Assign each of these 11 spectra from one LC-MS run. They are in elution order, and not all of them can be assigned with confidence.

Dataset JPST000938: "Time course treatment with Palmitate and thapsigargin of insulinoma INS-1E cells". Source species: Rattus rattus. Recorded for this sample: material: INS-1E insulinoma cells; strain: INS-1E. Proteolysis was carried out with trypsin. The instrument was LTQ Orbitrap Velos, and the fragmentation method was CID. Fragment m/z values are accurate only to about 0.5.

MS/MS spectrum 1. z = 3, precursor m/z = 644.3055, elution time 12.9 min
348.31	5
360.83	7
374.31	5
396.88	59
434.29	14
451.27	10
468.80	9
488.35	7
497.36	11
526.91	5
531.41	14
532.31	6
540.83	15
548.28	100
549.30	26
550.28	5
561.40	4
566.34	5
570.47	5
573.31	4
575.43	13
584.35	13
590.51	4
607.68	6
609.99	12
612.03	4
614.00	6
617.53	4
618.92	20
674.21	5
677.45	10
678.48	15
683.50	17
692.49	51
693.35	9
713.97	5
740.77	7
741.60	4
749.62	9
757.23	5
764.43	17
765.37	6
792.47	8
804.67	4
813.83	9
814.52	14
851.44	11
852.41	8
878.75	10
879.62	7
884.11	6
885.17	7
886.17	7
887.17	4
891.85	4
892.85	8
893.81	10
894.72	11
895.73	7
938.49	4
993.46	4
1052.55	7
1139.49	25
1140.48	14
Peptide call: [+304.2054]-ERSDSGGSSSEPFER
Confidence: almost certain, 99%
Calculated mass: 1929.8971 Da; Bond coverage: 11 of 14
Interpreted peaks:
b4^2+	396.88
b1	434.29
y3	451.27
b6^2+	468.80
b7^2+	497.36
y10^2+	526.91
b8^2+	540.83
y4	548.28
y4 iso1	549.30
y11^2+	570.47
b9-H2O^2+	575.43
b9^2+	584.35
b2	590.51
b10-H2O^2+ or y12-H2O^2+	618.92
b3 or y5	677.45
b11-H2O^2+	683.50
b11^2+	692.49
y14^2+	749.62
y6	764.43
y6 iso1	765.37
b4	792.47
b13^2+	814.52
y7	851.44
y7 iso1	852.41
y8	938.49
b7	993.46
y10	1052.55
y11	1139.49
y11 iso1	1140.48

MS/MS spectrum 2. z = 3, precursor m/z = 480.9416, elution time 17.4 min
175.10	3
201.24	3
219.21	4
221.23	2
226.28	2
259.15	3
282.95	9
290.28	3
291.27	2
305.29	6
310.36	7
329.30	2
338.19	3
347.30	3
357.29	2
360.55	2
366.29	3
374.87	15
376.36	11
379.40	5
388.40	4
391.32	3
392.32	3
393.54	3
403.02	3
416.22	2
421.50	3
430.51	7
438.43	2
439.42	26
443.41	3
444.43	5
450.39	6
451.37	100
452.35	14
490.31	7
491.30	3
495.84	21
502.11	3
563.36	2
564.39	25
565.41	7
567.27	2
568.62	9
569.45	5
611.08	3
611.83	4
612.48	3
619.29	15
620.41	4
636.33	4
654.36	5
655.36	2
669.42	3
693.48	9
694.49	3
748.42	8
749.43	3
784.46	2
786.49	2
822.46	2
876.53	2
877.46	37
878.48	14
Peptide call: [+304.2054]-ANEEELK[+304.2054]
Confidence: almost certain, 99%
Calculated mass: 1439.8081 Da; Bond coverage: 6 of 6
Interpreted peaks:
y2^2+	282.95
b4^2+	374.87
b1	376.36
b5^2+	439.42
y1	451.37
y1 iso1	452.35
b2	490.31
b2 iso1	491.30
b6^2+	495.84
y2	564.39
y2 iso1	565.41
b3	619.29
b3 iso1	620.41
y3	693.48
y3 iso1	694.49
b4	748.42
b4 iso1	749.43
y4	822.46
b5	877.46
b5 iso1	878.48

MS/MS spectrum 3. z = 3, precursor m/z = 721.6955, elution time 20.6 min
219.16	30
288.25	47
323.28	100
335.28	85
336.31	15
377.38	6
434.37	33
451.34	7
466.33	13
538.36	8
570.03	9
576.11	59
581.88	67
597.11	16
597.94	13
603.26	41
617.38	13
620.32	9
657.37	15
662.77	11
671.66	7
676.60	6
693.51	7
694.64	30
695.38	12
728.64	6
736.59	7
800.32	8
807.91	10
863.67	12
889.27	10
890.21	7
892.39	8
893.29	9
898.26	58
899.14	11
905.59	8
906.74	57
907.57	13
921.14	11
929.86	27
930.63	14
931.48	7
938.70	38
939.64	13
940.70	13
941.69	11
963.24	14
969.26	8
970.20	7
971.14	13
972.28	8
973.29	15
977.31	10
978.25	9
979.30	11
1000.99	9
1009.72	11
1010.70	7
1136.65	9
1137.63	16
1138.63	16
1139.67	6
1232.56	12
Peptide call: [+42.0106]-AQDQGEK[+304.2054]ENPM[+15.9949]RELR
Confidence: about even, 45%
Interpreted peaks:
y2	288.25
y7^2+	466.33
y12^3+	603.26
y6-NH3	800.32
b13^2+	938.70
b8	1232.56

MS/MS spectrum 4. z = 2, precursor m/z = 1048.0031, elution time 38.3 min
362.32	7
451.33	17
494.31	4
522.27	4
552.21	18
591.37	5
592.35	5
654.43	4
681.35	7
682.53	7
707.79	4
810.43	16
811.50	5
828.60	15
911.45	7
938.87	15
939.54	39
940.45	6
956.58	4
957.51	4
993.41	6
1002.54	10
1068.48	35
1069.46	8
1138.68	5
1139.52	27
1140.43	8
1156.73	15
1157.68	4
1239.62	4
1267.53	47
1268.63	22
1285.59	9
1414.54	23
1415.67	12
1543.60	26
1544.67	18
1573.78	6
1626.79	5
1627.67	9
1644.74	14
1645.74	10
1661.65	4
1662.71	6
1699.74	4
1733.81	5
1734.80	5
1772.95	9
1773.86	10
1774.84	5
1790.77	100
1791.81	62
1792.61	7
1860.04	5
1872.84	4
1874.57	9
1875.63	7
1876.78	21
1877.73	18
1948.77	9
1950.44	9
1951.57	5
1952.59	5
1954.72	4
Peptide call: [+304.2054]-GC[+57.0215]C[+57.0215]QEEAQFETK[+304.2054]
Confidence: almost certain, 99%
Calculated mass: 2093.9971 Da; Bond coverage: 11 of 11
Interpreted peaks:
b1	362.32
y1	451.33
a2	494.31
b2	522.27
y2	552.21
a3	654.43
y3	681.35
b3	682.53
b4	810.43
y4	828.60
a5	911.45
b5	939.54
b5 iso1	940.45
y5	956.58
b6	1068.48
b6 iso1	1069.46
y7-H2O	1138.68
b7	1139.52
b7 iso1	1140.43
y7	1156.73
y7 iso1	1157.68
a8	1239.62
b8	1267.53
b8 iso1	1268.63
y8	1285.59
b9	1414.54
b9 iso1	1415.67
b10	1543.60
b10 iso1	1544.67
y10	1573.78
b11-H2O	1626.79
b11-NH3	1627.67
b11	1644.74
b11 iso1	1645.74
y11	1733.81
y11 iso1	1734.80

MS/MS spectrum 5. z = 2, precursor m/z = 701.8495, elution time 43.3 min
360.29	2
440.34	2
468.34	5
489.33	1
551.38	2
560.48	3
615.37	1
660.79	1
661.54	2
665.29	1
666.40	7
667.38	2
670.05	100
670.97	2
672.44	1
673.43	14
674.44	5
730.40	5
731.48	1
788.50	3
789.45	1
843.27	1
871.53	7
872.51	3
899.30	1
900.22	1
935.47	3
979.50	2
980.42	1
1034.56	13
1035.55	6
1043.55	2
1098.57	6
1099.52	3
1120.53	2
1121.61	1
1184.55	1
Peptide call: [+304.2054]-YM[+15.9949]DLAENAR
Confidence: almost certain, 99%
Calculated mass: 1401.6865 Da; Bond coverage: 5 of 8
Interpreted peaks:
y3	360.29
a1	440.34
b1	468.34
y5	560.48
y6	673.43
y6 iso1	674.44
b3	730.40
b3 iso1	731.48
y7	788.50
y7 iso1	789.45
y8	935.47
b6	1043.55

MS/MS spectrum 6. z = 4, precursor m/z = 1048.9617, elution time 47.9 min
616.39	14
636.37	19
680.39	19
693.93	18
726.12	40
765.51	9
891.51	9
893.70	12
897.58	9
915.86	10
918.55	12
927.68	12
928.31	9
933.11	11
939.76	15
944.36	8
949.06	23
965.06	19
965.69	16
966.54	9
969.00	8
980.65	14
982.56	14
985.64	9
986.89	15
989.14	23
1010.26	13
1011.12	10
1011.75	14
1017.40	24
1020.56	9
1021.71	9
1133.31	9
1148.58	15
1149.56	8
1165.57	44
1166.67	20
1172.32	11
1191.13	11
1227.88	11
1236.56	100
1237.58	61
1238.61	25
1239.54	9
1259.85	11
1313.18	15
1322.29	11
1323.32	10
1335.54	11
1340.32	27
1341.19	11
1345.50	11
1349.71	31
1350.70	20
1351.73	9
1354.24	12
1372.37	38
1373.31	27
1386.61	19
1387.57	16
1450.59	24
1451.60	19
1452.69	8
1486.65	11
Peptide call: [+304.2054]-M[+15.9949]LDAC[+57.0215]AHSEDPEHDISGEM[+15.9949]SSAHIAQGSQESC[+57.0215]ITR
Confidence: almost certain, 99%
Calculated mass: 4191.8145 Da; Bond coverage: 11 of 34
Interpreted peaks:
y5	636.37
b3	680.39
b10^2+	726.12
y6 or b11-H2O^2+	765.51
b14^2+	965.06
b6	982.56
b15^2+	1021.71
y21^2+	1133.31
y10-NH3 or y31^3+	1148.58
y10	1165.57
y10 iso1	1166.67
y11	1236.56
y11 iso1	1237.58
b9	1335.54
y12	1349.71
y12 iso1	1350.70
b22^2+	1354.24
y25^2+	1372.37
b10	1450.59
b10 iso1	1451.60
y13	1486.65

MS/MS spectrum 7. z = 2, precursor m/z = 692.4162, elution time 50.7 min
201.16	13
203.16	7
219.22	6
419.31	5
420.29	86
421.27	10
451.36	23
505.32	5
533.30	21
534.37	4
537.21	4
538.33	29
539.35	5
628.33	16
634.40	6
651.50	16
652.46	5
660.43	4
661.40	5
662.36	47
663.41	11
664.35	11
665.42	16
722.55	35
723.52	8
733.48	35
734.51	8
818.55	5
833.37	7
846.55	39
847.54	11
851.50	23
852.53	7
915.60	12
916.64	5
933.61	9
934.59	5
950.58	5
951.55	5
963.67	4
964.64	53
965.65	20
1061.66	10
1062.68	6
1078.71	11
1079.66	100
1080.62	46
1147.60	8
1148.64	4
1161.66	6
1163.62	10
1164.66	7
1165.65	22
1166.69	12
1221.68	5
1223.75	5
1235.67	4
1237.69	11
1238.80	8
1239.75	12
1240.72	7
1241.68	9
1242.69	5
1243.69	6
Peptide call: [+304.2054]-DLEALSK[+304.2054]
Confidence: almost certain, 99%
Calculated mass: 1382.8231 Da; Bond coverage: 6 of 6
Interpreted peaks:
b1	420.29
b1 iso1	421.27
y1	451.36
a2	505.32
b2	533.30
b2 iso1	534.37
y2	538.33
y2 iso1	539.35
y3	651.50
y3 iso1	652.46
b3	662.36
b3 iso1	663.41
y4	722.55
y4 iso1	723.52
b4	733.48
b4 iso1	734.51
a5	818.55
b5	846.55
b5 iso1	847.54
y5	851.50
y5 iso1	852.53
b6-H2O	915.60
b6-H2O iso1	916.64
b6	933.61
b6 iso1	934.59
y6	964.64
y6 iso1	965.65

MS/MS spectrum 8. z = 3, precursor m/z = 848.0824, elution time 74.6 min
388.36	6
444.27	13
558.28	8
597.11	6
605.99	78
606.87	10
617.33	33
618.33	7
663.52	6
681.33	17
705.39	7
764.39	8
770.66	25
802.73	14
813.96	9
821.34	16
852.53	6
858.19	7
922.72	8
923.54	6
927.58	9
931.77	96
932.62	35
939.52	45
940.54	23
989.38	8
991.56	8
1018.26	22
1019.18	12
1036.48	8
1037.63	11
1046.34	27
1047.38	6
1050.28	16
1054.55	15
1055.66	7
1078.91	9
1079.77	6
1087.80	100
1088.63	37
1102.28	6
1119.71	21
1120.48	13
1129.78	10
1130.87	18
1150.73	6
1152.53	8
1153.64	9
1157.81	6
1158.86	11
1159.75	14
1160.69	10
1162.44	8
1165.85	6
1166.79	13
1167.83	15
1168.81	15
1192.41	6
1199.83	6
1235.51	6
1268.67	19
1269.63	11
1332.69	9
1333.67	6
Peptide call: [+304.2054]-M[+15.9949]NDFYILDRDSFFNPATR
Confidence: almost certain, 99%
Calculated mass: 2541.2265 Da; Bond coverage: 12 of 17
Interpreted peaks:
y4	444.27
y5	558.28
y10^2+	605.99
b3	681.33
y6	705.39
b10^2+	802.73
y7	852.53
y14^2+	858.19
y15^2+	931.77
y8	939.52
y8 iso1	940.54
y16^2+	989.38
b5	991.56
y17^2+	1046.34
b14^2+	1050.28
y9	1054.55
y9 iso1	1055.66
b8	1332.69
b8 iso1	1333.67

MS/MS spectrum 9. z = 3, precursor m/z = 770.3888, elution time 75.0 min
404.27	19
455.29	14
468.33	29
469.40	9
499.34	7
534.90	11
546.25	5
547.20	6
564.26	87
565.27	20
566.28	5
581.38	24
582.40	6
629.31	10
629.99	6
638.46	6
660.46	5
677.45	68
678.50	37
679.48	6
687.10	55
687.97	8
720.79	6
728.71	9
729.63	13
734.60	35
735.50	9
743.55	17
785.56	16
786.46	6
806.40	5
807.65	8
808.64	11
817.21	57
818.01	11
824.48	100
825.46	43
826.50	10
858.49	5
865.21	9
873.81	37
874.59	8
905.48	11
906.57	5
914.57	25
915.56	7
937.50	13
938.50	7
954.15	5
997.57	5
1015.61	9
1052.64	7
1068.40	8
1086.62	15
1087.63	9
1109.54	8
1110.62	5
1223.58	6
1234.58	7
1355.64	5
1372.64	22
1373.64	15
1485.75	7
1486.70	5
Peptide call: [+304.2054]-YIGFETANGDIFIC[+57.0215]TQR
Confidence: almost certain, 99%
Calculated mass: 2308.1465 Da; Bond coverage: 15 of 16
Interpreted peaks:
y3	404.27
b1	468.33
b1 iso1	469.40
y4	564.26
y4 iso1	565.27
b2	581.38
b2 iso1	582.40
b9^2+	629.31
b3	638.46
y5	677.45
y5 iso1	678.50
b10^2+	687.10
b11-H2O^2+	734.60
b11^2+	743.55
b4	785.56
b4 iso1	786.46
y6-H2O	806.40
b12^2+	817.21
y6	824.48
y6 iso1	825.46
y15^2+	865.21
b13^2+	873.81
b5	914.57
b5 iso1	915.56
y7	937.50
y7 iso1	938.50
b6-H2O	997.57
b6	1015.61
y8	1052.64
b16^2+	1068.40
b7	1086.62
b7 iso1	1087.63
y9	1109.54
y9 iso1	1110.62
y10	1223.58
b10-NH3	1355.64
b10	1372.64
b10 iso1	1373.64
b11	1485.75
b11 iso1	1486.70

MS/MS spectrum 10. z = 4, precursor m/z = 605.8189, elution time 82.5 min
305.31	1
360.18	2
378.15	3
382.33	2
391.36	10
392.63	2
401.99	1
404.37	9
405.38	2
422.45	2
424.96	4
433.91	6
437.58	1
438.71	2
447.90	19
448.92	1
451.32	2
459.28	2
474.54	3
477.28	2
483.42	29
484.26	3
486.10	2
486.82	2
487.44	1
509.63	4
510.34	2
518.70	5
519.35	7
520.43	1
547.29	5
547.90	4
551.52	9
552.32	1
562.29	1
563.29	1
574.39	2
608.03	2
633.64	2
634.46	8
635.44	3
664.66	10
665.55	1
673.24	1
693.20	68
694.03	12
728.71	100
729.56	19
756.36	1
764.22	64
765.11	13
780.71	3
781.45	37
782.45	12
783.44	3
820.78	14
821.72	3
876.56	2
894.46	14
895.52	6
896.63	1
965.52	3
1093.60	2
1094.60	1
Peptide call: [+304.2054]-VDDM[+15.9949]LAAGLLEELRDFHR
Confidence: almost certain, 99%
Calculated mass: 2419.2472 Da; Bond coverage: 11 of 17
Interpreted peaks:
b4^2+	391.36
b1	404.37
b1 iso1	405.38
b5^2+	447.90
y3	459.28
b6^2+	483.42
b2	519.35
b2 iso1	520.43
y8^2+	551.52
y9^2+	608.03
b3	634.46
b3 iso1	635.44
y10^2+	664.66
y11^2+	693.20
y12^2+	728.71
y13^2+	764.22
b4	781.45
b4 iso1	782.45
y14^2+	820.78
b5-H2O	876.56
b5	894.46
b5 iso1	895.52
b6	965.52
b8	1093.60
b8 iso1	1094.60

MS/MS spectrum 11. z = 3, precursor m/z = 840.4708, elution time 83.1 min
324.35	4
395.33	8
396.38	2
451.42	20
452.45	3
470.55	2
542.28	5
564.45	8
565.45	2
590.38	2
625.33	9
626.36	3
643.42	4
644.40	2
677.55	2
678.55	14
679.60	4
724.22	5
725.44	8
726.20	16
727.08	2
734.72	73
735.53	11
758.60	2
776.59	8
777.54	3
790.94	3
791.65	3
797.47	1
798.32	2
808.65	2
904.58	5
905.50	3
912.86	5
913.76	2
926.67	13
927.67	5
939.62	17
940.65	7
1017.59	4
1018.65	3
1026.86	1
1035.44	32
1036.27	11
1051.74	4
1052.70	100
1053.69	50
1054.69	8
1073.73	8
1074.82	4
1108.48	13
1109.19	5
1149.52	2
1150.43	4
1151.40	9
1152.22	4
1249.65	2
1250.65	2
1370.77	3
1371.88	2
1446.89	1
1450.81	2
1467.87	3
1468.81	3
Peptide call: [+304.2054]-LGDSVYLPPEAFTFNIK[+304.2054]
Confidence: almost certain, 99%
Calculated mass: 2518.3933 Da; Bond coverage: 10 of 16
Interpreted peaks:
y1	451.42
y1 iso1	452.45
y2	564.45
y2 iso1	565.45
y3	678.55
b11^2+	724.22
y10-H2O^2+	725.44
y10^2+	734.72
b5-H2O	758.60
b5	776.59
b5 iso1	777.54
y5	926.67
y5 iso1	927.67
b6	939.62
b6 iso1	940.65
b16^2+	1035.44
y16^2+	1051.74
b7	1052.70
b7 iso1	1053.69
y6	1073.73
y6 iso1	1074.82
y9	1370.77
y9 iso1	1371.88
b11	1446.89
y10	1467.87